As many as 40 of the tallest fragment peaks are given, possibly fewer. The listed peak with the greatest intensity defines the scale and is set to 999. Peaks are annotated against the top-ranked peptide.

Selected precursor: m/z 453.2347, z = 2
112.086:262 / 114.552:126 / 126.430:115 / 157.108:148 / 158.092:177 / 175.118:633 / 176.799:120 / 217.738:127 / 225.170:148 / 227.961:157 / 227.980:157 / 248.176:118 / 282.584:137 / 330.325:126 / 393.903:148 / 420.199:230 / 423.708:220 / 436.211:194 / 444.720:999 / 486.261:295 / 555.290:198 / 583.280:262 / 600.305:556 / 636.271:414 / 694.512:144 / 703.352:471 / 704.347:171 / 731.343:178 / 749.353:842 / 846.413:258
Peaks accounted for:
112.09,Imm-R-NH3
157.11,y_1-H2O
158.09,y_1-NH3
175.12,y_1
420.20,y_3
444.72,precursor-NH3²⁺
486.26,b_4
583.28,b_5-NH3
600.31,b_5
636.27,y_5
703.35,a_6
731.34,b_6
749.35,y_6
Sequence: RISENMR
Probability: 0.99
Mass error: -0.0 ppm
Share of listed intensity explained: 67%
Backbone bonds with an ion: 5 of 6
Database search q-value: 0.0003
Protein match: Uncharacterized protein (GXM18_17850, A0ABX6JEM5)
Residues: 52-58
Species: Blautia producta
Measured neutral mass: 904.455 Da
Order not fixed by the main ion series: S3-E4

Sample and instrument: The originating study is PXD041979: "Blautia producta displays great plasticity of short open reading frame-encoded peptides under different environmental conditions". The sample comes from Blautia producta ATCC 27340 = DSM 2950. Sample conditions: strain: DSM 2950; genome: CP039126; material: cells; time: exponential phase; medium: YCFA; extract: low-molecular-weight fraction, basic depletion (ACN/TEAB). Protease: trypsin. Fragmentation mode: HCD.